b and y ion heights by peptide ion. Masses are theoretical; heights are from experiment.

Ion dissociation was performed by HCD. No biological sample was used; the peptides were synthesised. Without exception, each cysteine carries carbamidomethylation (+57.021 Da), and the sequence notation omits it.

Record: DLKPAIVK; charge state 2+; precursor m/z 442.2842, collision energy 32
    m/z=147.113, y=300, assignment=y1
    m/z=229.118, y=50, assignment=b2
    m/z=246.181, y=180, assignment=y2
    m/z=264.181, y=30, assignment=y5++
    m/z=328.229, y=120, assignment=y6++
    m/z=357.213, y=20, assignment=b3
    m/z=359.265, y=60, assignment=y3
    m/z=384.771, y=130, assignment=y7++
    m/z=430.302, y=40, assignment=y4
    m/z=525.303, y=90, assignment=b5
    m/z=527.355, y=999, assignment=y5
    m/z=638.387, y=220, assignment=b6
    m/z=655.450, y=310, assignment=y6
    m/z=737.456, y=60, assignment=b7

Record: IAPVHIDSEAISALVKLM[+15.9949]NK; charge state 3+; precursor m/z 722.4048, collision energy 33
    m/z=147.113, y=247, assignment=y1
    m/z=185.128, y=741, assignment=b2
    m/z=261.156, y=247, assignment=y2
    m/z=282.181, y=191, assignment=b3
    m/z=325.189, y=146, assignment=y5++
    m/z=374.723, y=146, assignment=y6++
    m/z=381.250, y=56, assignment=b4
    m/z=408.191, y=326, assignment=y3
    m/z=431.265, y=168, assignment=y7++
    m/z=466.784, y=224, assignment=y8++
    m/z=481.751, y=191, assignment=b9++
    m/z=510.300, y=483, assignment=y9++
    m/z=517.269, y=191, assignment=b10++
    m/z=518.309, y=213, assignment=b5
    m/z=521.275, y=617, assignment=y4
    m/z=566.842, y=56, assignment=y10++
    m/z=573.811, y=56, assignment=b11++
    m/z=602.360, y=67, assignment=y11++
    m/z=617.327, y=180, assignment=b12++
    m/z=631.393, y=247, assignment=b6
    m/z=649.370, y=864, assignment=y5
    m/z=710.397, y=67, assignment=y13++
    m/z=748.439, y=898, assignment=y6
    m/z=767.911, y=483, assignment=y14++
    m/z=824.453, y=382, assignment=y15++
    m/z=861.523, y=696, assignment=y7
    m/z=892.982, y=617, assignment=y16++
    m/z=932.560, y=303, assignment=y8
    m/z=962.494, y=527, assignment=b9
    m/z=991.043, y=213, assignment=y18++
    m/z=1019.592, y=977, assignment=y9
    m/z=1033.531, y=999, assignment=b10
    m/z=1132.676, y=112, assignment=y10
    m/z=1146.615, y=168, assignment=b11
    m/z=1233.647, y=224, assignment=b12

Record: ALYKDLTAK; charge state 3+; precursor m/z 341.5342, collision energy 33
    m/z=147.113, y=749, assignment=y1
    m/z=185.128, y=200, assignment=b2
    m/z=218.150, y=639, assignment=y2
    m/z=274.158, y=10, assignment=y5++
    m/z=296.160, y=20, assignment=b5++
    m/z=319.198, y=649, assignment=y3
    m/z=338.205, y=80, assignment=y6++
    m/z=348.192, y=10, assignment=b3
    m/z=419.737, y=90, assignment=y7++
    m/z=432.282, y=370, assignment=y4
    m/z=476.279, y=20, assignment=y8++
    m/z=547.309, y=999, assignment=y5
    m/z=591.314, y=50, assignment=b5
    m/z=675.404, y=599, assignment=y6
    m/z=838.467, y=100, assignment=y7

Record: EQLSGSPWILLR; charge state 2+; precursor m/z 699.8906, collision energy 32
    m/z=175.119, y=140, assignment=y1
    m/z=258.108, y=500, assignment=b2
    m/z=288.203, y=140, assignment=y2
    m/z=371.193, y=80, assignment=b3
    m/z=399.255, y=130, assignment=y6++
    m/z=401.287, y=250, assignment=y3
    m/z=514.371, y=100, assignment=y4
    m/z=700.450, y=100, assignment=y5
    m/z=797.503, y=819, assignment=y6
    m/z=884.535, y=190, assignment=y7
    m/z=941.557, y=569, assignment=y8
    m/z=1028.589, y=999, assignment=y9
    m/z=1141.673, y=649, assignment=y10

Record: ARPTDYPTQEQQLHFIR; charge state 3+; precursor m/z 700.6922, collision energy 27
    m/z=228.146, y=220, assignment=b2
    m/z=286.669, y=200, assignment=y4++
    m/z=288.203, y=180, assignment=y2
    m/z=343.211, y=90, assignment=y5++
    m/z=352.672, y=30, assignment=b6++
    m/z=401.198, y=160, assignment=b7++
    m/z=407.240, y=60, assignment=y6++
    m/z=435.271, y=390, assignment=y3
    m/z=451.722, y=110, assignment=b8++
    m/z=471.269, y=70, assignment=y7++
    m/z=515.751, y=90, assignment=b9++
    m/z=535.791, y=80, assignment=y8++
    m/z=541.273, y=539, assignment=b5
    m/z=572.330, y=559, assignment=y4
    m/z=580.273, y=190, assignment=b10++
    m/z=599.820, y=100, assignment=y9++
    m/z=644.302, y=90, assignment=b11++
    m/z=685.414, y=410, assignment=y5
    m/z=698.870, y=270, assignment=y11++
    m/z=704.336, y=999, assignment=b6
    m/z=708.331, y=220, assignment=b12++
    m/z=764.873, y=90, assignment=b13++
    m/z=780.402, y=280, assignment=y12++
    m/z=801.389, y=30, assignment=b7
    m/z=813.473, y=380, assignment=y6
    m/z=833.403, y=250, assignment=b14++
    m/z=902.437, y=280, assignment=b8
    m/z=906.937, y=170, assignment=b15++
    m/z=936.966, y=200, assignment=y15++
    m/z=941.532, y=260, assignment=y7
    m/z=963.479, y=120, assignment=b16++
    m/z=1030.495, y=170, assignment=b9
    m/z=1070.574, y=260, assignment=y8
    m/z=1159.538, y=210, assignment=b10
    m/z=1198.633, y=150, assignment=y9
    m/z=1287.596, y=60, assignment=b11
    m/z=1299.680, y=70, assignment=y10
    m/z=1415.655, y=40, assignment=b12
    m/z=1528.739, y=60, assignment=b13

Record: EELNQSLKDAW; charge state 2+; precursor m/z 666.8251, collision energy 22
    m/z=205.097, y=999, assignment=y1
    m/z=259.092, y=330, assignment=b2
    m/z=276.134, y=180, assignment=y2
    m/z=372.177, y=110, assignment=b3
    m/z=391.161, y=80, assignment=y3
    m/z=481.241, y=70, assignment=y8++
    m/z=486.219, y=70, assignment=b4
    m/z=519.256, y=340, assignment=y4
    m/z=529.262, y=200, assignment=b9++
    m/z=537.783, y=210, assignment=y9++
    m/z=564.780, y=250, assignment=b10++
    m/z=602.304, y=20, assignment=y10++
    m/z=614.278, y=110, assignment=b5
    m/z=632.340, y=180, assignment=y5
    m/z=719.372, y=490, assignment=y6
    m/z=814.394, y=70, assignment=b7
    m/z=847.431, y=230, assignment=y7
    m/z=942.489, y=50, assignment=b8
    m/z=961.474, y=410, assignment=y8
    m/z=1057.516, y=150, assignment=b9
    m/z=1074.558, y=240, assignment=y9
    m/z=1128.553, y=879, assignment=b10

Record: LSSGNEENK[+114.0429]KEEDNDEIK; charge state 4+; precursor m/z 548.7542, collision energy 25
    m/z=147.113, y=30, assignment=y1
    m/z=201.123, y=160, assignment=b2
    m/z=260.197, y=90, assignment=y2
    m/z=389.239, y=20, assignment=y3
    m/z=459.220, y=10, assignment=b5
    m/z=504.266, y=20, assignment=y4
    m/z=588.262, y=10, assignment=b6
    m/z=601.926, y=10, assignment=b15+++
    m/z=616.613, y=60, assignment=y14+++
    m/z=618.309, y=40, assignment=y5
    m/z=635.620, y=140, assignment=y15+++
    m/z=664.631, y=959, assignment=y16+++
    m/z=681.331, y=30, assignment=y10++
    m/z=682.635, y=20, assignment=b17+++
    m/z=693.642, y=999, assignment=y17+++
    m/z=730.337, y=20, assignment=b12++
    m/z=733.336, y=60, assignment=y6
    m/z=738.352, y=90, assignment=y11++
    m/z=802.874, y=120, assignment=y12++
    m/z=862.379, y=90, assignment=y7
    m/z=867.395, y=90, assignment=y13++
    m/z=924.416, y=30, assignment=y14++
    m/z=952.927, y=100, assignment=y15++
    m/z=966.906, y=30, assignment=b16++
    m/z=991.421, y=50, assignment=y8

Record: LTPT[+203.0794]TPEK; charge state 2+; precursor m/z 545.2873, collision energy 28
    m/z=147.113, y=20, assignment=y1
    m/z=215.139, y=919, assignment=b2
    m/z=373.208, y=569, assignment=y3
    m/z=438.221, y=500, assignment=y6++
    m/z=474.256, y=100, assignment=y4
    m/z=488.745, y=10, assignment=y7++
    m/z=875.436, y=999, assignment=y6
    m/z=976.483, y=30, assignment=y7

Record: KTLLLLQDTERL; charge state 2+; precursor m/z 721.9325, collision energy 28
    m/z=230.150, y=210, assignment=b2
    m/z=288.203, y=105, assignment=y2
    m/z=343.234, y=158, assignment=b3
    m/z=456.318, y=315, assignment=b4
    m/z=518.293, y=263, assignment=y4
    m/z=569.402, y=368, assignment=b5
    m/z=633.320, y=263, assignment=y5
    m/z=656.385, y=158, assignment=b11++
    m/z=682.486, y=210, assignment=b6
    m/z=761.379, y=683, assignment=y6
    m/z=874.463, y=999, assignment=y7
    m/z=925.572, y=158, assignment=b8
    m/z=987.547, y=789, assignment=y8
    m/z=1100.631, y=421, assignment=y9
    m/z=1213.715, y=368, assignment=y10
    m/z=1314.763, y=263, assignment=y11

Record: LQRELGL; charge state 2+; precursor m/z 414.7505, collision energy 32
    m/z=132.102, y=519, assignment=y1
    m/z=189.123, y=420, assignment=y2
    m/z=242.150, y=90, assignment=b2
    m/z=264.150, y=100, assignment=b4++
    m/z=302.207, y=20, assignment=y3
    m/z=349.203, y=40, assignment=b6++
    m/z=398.251, y=150, assignment=b3
    m/z=527.294, y=569, assignment=b4
    m/z=587.351, y=699, assignment=y5
    m/z=640.378, y=330, assignment=b5
    m/z=697.399, y=899, assignment=b6
    m/z=715.410, y=999, assignment=y6

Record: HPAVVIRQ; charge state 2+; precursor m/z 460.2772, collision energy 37
    m/z=147.076, y=280, assignment=y1
    m/z=235.119, y=500, assignment=b2
    m/z=303.178, y=140, assignment=y2
    m/z=306.156, y=20, assignment=b3
    m/z=387.243, y=420, assignment=b7++
    m/z=391.748, y=50, assignment=y7++
    m/z=405.224, y=10, assignment=b4
    m/z=416.262, y=100, assignment=y3
    m/z=504.293, y=20, assignment=b5
    m/z=515.330, y=270, assignment=y4
    m/z=614.398, y=509, assignment=y5
    m/z=685.436, y=709, assignment=y6
    m/z=782.488, y=999, assignment=y7

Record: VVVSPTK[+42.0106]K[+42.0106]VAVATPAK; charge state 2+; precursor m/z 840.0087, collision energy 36
    m/z=147.113, y=200, assignment=y1
    m/z=199.144, y=999, assignment=b2
    m/z=218.150, y=130, assignment=y2
    m/z=298.213, y=150, assignment=b3
    m/z=315.203, y=949, assignment=y3
    m/z=385.245, y=50, assignment=b4
    m/z=416.250, y=220, assignment=y4
    m/z=487.287, y=140, assignment=y5
    m/z=548.840, y=50, assignment=y10++
    m/z=586.356, y=130, assignment=y6
    m/z=599.364, y=20, assignment=y11++
    m/z=647.890, y=210, assignment=y12++
    m/z=657.393, y=360, assignment=y7
    m/z=691.406, y=80, assignment=y13++
    m/z=756.461, y=260, assignment=y8
    m/z=790.475, y=20, assignment=y15++
    m/z=926.567, y=290, assignment=y9
    m/z=1096.672, y=110, assignment=y10
    m/z=1197.720, y=100, assignment=y11
    m/z=1294.773, y=200, assignment=y12
    m/z=1381.805, y=110, assignment=y13